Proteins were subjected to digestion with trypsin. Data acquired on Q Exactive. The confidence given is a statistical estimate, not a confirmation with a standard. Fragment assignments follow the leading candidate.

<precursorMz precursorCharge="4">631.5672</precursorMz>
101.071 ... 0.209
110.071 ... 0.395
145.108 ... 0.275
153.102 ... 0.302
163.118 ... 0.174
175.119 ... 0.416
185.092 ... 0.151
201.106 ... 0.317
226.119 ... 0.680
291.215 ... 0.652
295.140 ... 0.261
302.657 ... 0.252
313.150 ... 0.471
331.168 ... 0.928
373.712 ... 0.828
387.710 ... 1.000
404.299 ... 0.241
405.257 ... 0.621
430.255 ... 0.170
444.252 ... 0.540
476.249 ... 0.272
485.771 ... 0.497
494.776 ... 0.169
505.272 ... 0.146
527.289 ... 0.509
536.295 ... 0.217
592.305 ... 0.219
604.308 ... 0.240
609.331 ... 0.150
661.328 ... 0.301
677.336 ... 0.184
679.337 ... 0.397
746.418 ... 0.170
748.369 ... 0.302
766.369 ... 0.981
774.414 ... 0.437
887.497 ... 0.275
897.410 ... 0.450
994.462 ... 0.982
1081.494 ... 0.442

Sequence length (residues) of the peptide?
Number of residues: 22.

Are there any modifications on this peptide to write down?
Yes, an iTRAQ 4-plex tag on the N-terminus.

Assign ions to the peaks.
387.710 → b6^2
994.462 → y9
766.369 → y7
331.168 → b5^2
226.119 → int QP
444.252 → b7^2
485.771 → b8-18^2
313.150 → int PQS
897.410 → y8
1081.494 → y10
774.414 → b6
175.119 → y1
679.337 → y6
110.071 → H immonium
661.328 → b5
145.108 → cleaved tag
887.497 → b7
476.249 → b3
295.140 → int PQS-18
302.657 → b4^2
604.308 → b4
592.305 → y5
536.295 → b9-18^2
101.071 → Q immonium
746.418 → a6
494.776 → b8^2
185.092 → int SP
609.331 → b10^2
505.272 → y4

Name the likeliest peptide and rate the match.
(itraq4)-HGHQGLLTTQPQSPMSSSTTQR
Confidence: 0.99
Close rivals: none in contention

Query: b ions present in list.
b3, b4, b5, b6, b7, b8 and b10.

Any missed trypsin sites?
No, none.